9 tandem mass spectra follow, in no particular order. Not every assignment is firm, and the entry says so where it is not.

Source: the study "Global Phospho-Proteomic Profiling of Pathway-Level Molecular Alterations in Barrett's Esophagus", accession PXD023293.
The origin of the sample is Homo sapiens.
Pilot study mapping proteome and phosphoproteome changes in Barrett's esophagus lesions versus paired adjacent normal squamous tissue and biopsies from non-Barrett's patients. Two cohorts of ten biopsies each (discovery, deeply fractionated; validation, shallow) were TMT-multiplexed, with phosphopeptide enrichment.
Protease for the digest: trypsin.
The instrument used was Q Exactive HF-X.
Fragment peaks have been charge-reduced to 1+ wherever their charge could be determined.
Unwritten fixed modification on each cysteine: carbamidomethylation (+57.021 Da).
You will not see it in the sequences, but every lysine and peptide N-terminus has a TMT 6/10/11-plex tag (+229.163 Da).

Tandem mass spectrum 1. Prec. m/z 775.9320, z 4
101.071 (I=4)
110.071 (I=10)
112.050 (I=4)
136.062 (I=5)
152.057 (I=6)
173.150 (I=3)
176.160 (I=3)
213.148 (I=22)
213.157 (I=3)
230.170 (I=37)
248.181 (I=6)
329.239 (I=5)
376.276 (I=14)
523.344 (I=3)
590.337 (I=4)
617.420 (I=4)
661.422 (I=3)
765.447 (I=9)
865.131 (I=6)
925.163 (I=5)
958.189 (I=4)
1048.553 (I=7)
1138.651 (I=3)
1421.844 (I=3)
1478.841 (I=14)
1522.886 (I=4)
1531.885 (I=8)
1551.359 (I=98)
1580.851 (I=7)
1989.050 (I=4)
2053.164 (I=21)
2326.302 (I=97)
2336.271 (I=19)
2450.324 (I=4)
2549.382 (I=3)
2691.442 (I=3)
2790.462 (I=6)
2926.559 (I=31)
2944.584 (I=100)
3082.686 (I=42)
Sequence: VNFTEIDKNSKEQDNQFK (90%)
Chemical formula: C126[13C]16H226N30[15N]4O42 | Theoretical neutral mass: 3099.7012 Da | Bond coverage: 6 of 17 | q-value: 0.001 | Order taken from the database: N2-D7, K8-D14
Assigned peaks: 376.276 -> y1+ | 523.344 -> y2+ | 765.447 -> y4+ | 2053.164 -> y11+ | 329.239 -> b1+ | 1048.553 -> b7+ | 2336.271 -> b14+ | 2450.324 -> b15+ | 101.071 -> Imm-Q | 230.170 -> tag ion

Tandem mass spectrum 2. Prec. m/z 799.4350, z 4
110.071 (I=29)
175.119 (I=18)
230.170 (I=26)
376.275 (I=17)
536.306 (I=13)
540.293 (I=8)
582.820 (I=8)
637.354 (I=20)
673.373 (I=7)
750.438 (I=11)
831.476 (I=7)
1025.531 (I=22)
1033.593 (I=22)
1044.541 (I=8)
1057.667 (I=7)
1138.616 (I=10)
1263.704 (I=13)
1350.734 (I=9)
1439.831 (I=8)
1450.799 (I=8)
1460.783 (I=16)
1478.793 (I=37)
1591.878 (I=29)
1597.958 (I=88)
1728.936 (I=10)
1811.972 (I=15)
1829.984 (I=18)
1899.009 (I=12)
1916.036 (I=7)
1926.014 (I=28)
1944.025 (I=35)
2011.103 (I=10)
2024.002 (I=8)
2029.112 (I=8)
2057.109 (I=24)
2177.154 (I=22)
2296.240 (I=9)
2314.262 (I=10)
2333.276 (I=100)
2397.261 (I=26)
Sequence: TKTEDMVSQLHTNLLGSMLTCK (99%)
Chemical formula: C128[13C]12H239N32[15N]3O42S3 | Theoretical neutral mass: 3193.7118 Da | Bond coverage: 16 of 21 | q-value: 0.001 | Order taken from the database: T1-D5, G16-S17
Assigned peaks: 376.275 -> y1+ | 536.306 -> y2+ | 637.354 -> y3+ | 750.438 -> y4+ | 1025.531 -> y7+ | 1138.616 -> y8+ | 1033.593 -> b5+ | 582.820 -> b6++ | 1263.704 -> b7+ | 1350.734 -> b8+ | 1478.793 -> b9+ | 1591.878 -> b10+ | 1728.936 -> b11+ | 1829.984 -> b12+ | 1944.025 -> b13+ | 2057.109 -> b14+ | 2314.262 -> b17+ | 1460.783 -> b9-H2O+ | 1811.972 -> b12-H2O+ | 1926.014 -> b13-H2O+ | 2296.240 -> b17-H2O+ | 1450.799 -> a9+ | 1916.036 -> a13+ | 2029.112 -> a14+ | 110.071 -> Imm-H | 230.170 -> tag ion

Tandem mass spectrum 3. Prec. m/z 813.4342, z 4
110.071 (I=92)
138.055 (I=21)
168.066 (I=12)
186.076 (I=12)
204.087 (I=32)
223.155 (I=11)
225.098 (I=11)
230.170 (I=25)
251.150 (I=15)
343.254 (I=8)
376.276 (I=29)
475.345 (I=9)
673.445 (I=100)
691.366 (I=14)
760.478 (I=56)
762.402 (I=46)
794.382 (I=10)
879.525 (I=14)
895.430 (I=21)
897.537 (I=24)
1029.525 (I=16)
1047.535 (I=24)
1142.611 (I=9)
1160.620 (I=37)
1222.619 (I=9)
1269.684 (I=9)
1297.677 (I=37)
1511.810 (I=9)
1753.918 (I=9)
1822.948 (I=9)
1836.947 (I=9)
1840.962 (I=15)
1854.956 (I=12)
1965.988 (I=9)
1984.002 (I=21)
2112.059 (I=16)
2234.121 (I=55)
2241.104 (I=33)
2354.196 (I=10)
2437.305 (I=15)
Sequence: ISTCAPSTLHITQNTEQELHSPTVK (99%)
Chemical formula: C134[13C]8H234N36[15N]2O46S | Theoretical neutral mass: 3249.7069 Da | Bond coverage: 18 of 24 | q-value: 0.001 | Order taken from the database: S2-C4, P6-T8, Q13-N14, P22-T23
Assigned peaks: 376.276 -> y1+ | 475.345 -> y2+ | 673.445 -> y4+ | 760.478 -> y5+ | 897.537 -> y6+ | 1840.962 -> y14+ | 343.254 -> b1+ | 691.366 -> b4+ | 762.402 -> b5+ | 1047.535 -> b8+ | 1160.620 -> b9+ | 1297.677 -> b10+ | 1511.810 -> b12+ | 1753.918 -> b14+ | 1854.956 -> b15+ | 1984.002 -> b16+ | 2112.059 -> b17+ | 2241.104 -> b18+ | 2354.196 -> b19+ | 879.525 -> y6-H2O+ | 1822.948 -> y14-H2O+ | 1029.525 -> b8-H2O+ | 1142.611 -> b9-H2O+ | 1836.947 -> b15-H2O+ | 1965.988 -> b16-H2O+ | 1269.684 -> a10+ | 223.155 -> LH-CO internal | 225.098 -> HS internal | 251.150 -> LH internal | 110.071 -> Imm-H | 230.170 -> tag ion

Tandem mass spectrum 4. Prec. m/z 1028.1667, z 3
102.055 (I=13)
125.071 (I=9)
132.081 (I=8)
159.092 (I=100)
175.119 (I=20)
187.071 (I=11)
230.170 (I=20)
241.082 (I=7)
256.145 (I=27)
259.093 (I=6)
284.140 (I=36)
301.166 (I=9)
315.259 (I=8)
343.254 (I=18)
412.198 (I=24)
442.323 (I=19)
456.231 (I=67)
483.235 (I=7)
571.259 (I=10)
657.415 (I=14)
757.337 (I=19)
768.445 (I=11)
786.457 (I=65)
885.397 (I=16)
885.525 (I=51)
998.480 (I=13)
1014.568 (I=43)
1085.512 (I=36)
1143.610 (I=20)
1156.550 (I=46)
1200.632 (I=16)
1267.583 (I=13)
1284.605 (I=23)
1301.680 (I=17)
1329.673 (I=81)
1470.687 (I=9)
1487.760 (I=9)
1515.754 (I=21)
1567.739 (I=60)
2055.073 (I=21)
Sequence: IVGGTEVEEGEWPWQASLQWDGSHR (99%)
Chemical formula: C135[13C]4H201N36[15N]O43 | Theoretical neutral mass: 3081.4784 Da | Bond coverage: 20 of 24 | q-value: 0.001 | Order taken from the database: G3-T5, G22-H24
Assigned peaks: 175.119 -> y1+ | 456.231 -> y4+ | 571.259 -> y5+ | 757.337 -> y6+ | 885.397 -> y7+ | 998.480 -> y8+ | 1085.512 -> y9+ | 1156.550 -> y10+ | 1284.605 -> y11+ | 1470.687 -> y12+ | 1567.739 -> y13+ | 343.254 -> b1+ | 442.323 -> b2+ | 657.415 -> b5+ | 786.457 -> b6+ | 885.525 -> b7+ | 1014.568 -> b8+ | 1143.610 -> b9+ | 1200.632 -> b10+ | 1329.673 -> b11+ | 1515.754 -> b12+ | 1267.583 -> y11-NH3+ | 768.445 -> b6-H2O+ | 315.259 -> a1+ | 1301.680 -> a11+ | 1487.760 -> a12+ | 187.071 -> EG internal | 241.082 -> EE-H2O internal | 256.145 -> WP-CO internal | 259.093 -> EE internal | 284.140 -> WP internal | 412.198 -> PWQ internal | 483.235 -> PWQA internal | 102.055 -> Imm-E | 159.092 -> Imm-W | 230.170 -> tag ion

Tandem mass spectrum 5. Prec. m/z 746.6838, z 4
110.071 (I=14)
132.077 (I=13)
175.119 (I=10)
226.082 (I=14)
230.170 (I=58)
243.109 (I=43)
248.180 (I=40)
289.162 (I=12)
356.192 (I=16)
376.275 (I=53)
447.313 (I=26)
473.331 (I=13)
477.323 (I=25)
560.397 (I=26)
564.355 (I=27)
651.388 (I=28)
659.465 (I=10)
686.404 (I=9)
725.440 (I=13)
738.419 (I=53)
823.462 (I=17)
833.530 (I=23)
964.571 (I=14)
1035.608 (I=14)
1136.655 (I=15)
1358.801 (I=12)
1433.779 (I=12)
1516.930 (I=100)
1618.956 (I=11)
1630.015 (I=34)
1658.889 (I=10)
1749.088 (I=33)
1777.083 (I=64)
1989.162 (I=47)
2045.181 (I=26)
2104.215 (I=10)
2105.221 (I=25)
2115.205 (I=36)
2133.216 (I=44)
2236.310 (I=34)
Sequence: TNEKIKDLFPDGSISSSTK (99%)
Chemical formula: C121[13C]16H227N27[15N]4O41 | Theoretical neutral mass: 2982.7049 Da | Bond coverage: 10 of 18 | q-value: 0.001 | Order taken from the database: T1-D7, P10-D11, G12-S13
Assigned peaks: 376.275 -> y1+ | 477.323 -> y2+ | 564.355 -> y3+ | 651.388 -> y4+ | 738.419 -> y5+ | 1516.930 -> b7+ | 1630.015 -> b8+ | 1777.083 -> b9+ | 1989.162 -> b11+ | 2133.216 -> b13+ | 2115.205 -> b13-H2O+ | 1749.088 -> a9+ | 2105.221 -> a13+ | 230.170 -> tag ion

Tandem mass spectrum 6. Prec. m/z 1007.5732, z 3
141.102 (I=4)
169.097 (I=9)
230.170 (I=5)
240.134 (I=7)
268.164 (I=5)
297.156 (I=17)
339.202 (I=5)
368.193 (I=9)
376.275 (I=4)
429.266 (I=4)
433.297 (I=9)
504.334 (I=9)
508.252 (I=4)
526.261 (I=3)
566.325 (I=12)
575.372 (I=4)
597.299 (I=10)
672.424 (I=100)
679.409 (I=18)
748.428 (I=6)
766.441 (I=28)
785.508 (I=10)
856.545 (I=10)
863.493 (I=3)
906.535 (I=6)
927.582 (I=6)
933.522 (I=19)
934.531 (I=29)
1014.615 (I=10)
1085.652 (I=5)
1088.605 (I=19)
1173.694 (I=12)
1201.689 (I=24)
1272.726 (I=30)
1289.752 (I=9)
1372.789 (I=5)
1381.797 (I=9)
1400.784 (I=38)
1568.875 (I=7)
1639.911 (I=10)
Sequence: AQHLSPAPGLAQPAAPAQASAAIPAAGK (99%)
Chemical formula: C129[13C]8H224N36[15N]2O38 | Theoretical neutral mass: 3019.6973 Da | Bond coverage: 22 of 27 | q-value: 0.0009 | Order taken from the database: A1-Q2, P8-G9, P13-A14, P16-Q18
Assigned peaks: 376.275 -> y1+ | 433.297 -> y2+ | 504.334 -> y3+ | 575.372 -> y4+ | 672.424 -> y5+ | 785.508 -> y6+ | 856.545 -> y7+ | 927.582 -> y8+ | 1014.615 -> y9+ | 1085.652 -> y10+ | 1381.797 -> y13+ | 429.266 -> b2+ | 566.325 -> b3+ | 679.409 -> b4+ | 766.441 -> b5+ | 863.493 -> b6+ | 934.531 -> b7+ | 1088.605 -> b9+ | 1201.689 -> b10+ | 1272.726 -> b11+ | 1400.784 -> b12+ | 1568.875 -> b14+ | 1639.911 -> b15+ | 748.428 -> b5-H2O+ | 906.535 -> a7+ | 1173.694 -> a10+ | 1372.789 -> a12+ | 141.102 -> PA-CO internal | 169.097 -> PA internal | 240.134 -> PAA internal | 268.164 -> PGL internal | 297.156 -> AQP internal | 339.202 -> APGL internal | 368.193 -> AQPA internal | 526.261 -> PAQASA internal | 230.170 -> tag ion

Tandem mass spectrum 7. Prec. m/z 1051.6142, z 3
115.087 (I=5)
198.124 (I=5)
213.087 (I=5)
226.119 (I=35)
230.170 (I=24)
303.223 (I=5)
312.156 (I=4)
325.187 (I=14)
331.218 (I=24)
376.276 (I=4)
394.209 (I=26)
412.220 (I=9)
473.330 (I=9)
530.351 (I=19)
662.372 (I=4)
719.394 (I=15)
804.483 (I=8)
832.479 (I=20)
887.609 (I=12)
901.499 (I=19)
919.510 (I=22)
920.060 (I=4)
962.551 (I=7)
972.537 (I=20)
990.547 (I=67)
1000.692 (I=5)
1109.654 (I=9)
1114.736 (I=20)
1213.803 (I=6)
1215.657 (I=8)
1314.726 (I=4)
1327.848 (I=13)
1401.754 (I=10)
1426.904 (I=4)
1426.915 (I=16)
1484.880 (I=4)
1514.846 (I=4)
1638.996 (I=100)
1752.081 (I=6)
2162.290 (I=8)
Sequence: TPSFGISAPQVSIPDVNVNLKGPK (99%)
Chemical formula: C135[13C]12H241N32[15N]3O40 | Theoretical neutral mass: 3151.8214 Da | Bond coverage: 19 of 23 | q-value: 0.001 | Order taken from the database: P2-F4, P9-Q10, P14-D15
Assigned peaks: 376.276 -> y1+ | 473.330 -> y2+ | 530.351 -> y3+ | 887.609 -> y4+ | 1000.692 -> y5+ | 1114.736 -> y6+ | 1213.803 -> y7+ | 1327.848 -> y8+ | 1426.915 -> y9+ | 1638.996 -> y11+ | 1752.081 -> y12+ | 920.060 -> y13++ | 331.218 -> b1+ | 662.372 -> b4+ | 719.394 -> b5+ | 832.479 -> b6+ | 919.510 -> b7+ | 990.547 -> b8+ | 1215.657 -> b10+ | 1314.726 -> b11+ | 1401.754 -> b12+ | 1514.846 -> b13+ | 901.499 -> b7-H2O+ | 972.537 -> b8-H2O+ | 303.223 -> a1+ | 804.483 -> a6+ | 962.551 -> a8+ | 198.124 -> PQ-CO internal | 213.087 -> PD internal | 226.119 -> PQ internal | 312.156 -> PDV internal | 325.187 -> PQV internal | 412.220 -> PQVS internal | 230.170 -> tag ion

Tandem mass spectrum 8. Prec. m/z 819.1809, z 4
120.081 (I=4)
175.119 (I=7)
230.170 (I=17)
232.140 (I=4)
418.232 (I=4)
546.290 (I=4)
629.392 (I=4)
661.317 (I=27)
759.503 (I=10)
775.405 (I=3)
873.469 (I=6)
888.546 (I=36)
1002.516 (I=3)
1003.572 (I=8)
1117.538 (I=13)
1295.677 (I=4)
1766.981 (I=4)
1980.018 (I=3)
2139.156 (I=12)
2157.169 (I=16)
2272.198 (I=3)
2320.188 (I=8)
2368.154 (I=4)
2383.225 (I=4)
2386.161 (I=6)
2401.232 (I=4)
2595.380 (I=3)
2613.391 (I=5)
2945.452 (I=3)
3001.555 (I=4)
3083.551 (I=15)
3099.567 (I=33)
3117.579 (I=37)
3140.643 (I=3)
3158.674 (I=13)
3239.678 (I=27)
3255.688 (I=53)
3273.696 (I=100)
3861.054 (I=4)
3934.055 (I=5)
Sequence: MPTQSEVDNVFDTGLRDVQPYLYK (55%)
Assigned peaks: 2157.169 -> y16+ | 2272.198 -> y17+ | 1002.516 -> b7+ | 1117.538 -> b8+ | 2139.156 -> y16-H2O+ | 3273.696 -> parent+ | 120.081 -> Imm-F | 230.170 -> tag ion

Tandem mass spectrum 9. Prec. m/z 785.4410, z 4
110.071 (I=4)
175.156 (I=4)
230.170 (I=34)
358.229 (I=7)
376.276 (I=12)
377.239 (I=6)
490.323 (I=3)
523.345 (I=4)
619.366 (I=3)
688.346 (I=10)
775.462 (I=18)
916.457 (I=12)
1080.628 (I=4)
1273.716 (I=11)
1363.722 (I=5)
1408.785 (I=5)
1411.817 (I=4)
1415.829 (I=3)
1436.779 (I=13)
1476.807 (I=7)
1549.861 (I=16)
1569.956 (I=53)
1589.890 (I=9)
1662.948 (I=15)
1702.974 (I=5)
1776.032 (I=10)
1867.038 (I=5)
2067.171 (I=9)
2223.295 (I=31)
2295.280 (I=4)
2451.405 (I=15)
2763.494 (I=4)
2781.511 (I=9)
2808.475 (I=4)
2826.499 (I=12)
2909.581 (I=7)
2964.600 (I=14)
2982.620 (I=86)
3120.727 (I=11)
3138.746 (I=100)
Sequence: QQSDLDKYIILMTLQDRNEK (99%)
Chemical formula: C129[13C]12H235N32[15N]3O42S | Theoretical neutral mass: 3137.7363 Da | Bond coverage: 11 of 19 | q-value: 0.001 | Order taken from the database: Q2-D4, L5-D6, M12-D16, N18-E19
Assigned peaks: 376.276 -> y1+ | 619.366 -> y3+ | 775.462 -> y4+ | 1363.722 -> y9+ | 1476.807 -> y10+ | 1589.890 -> y11+ | 1702.974 -> y12+ | 2223.295 -> y14+ | 2451.405 -> y16+ | 2781.511 -> y19+ | 358.229 -> b1+ | 688.346 -> b4+ | 916.457 -> b6+ | 1273.716 -> b7+ | 1436.779 -> b8+ | 1549.861 -> b9+ | 1662.948 -> b10+ | 1776.032 -> b11+ | 2763.494 -> b19+ | 1408.785 -> a8+ | 3138.746 -> parent+ | 230.170 -> tag ion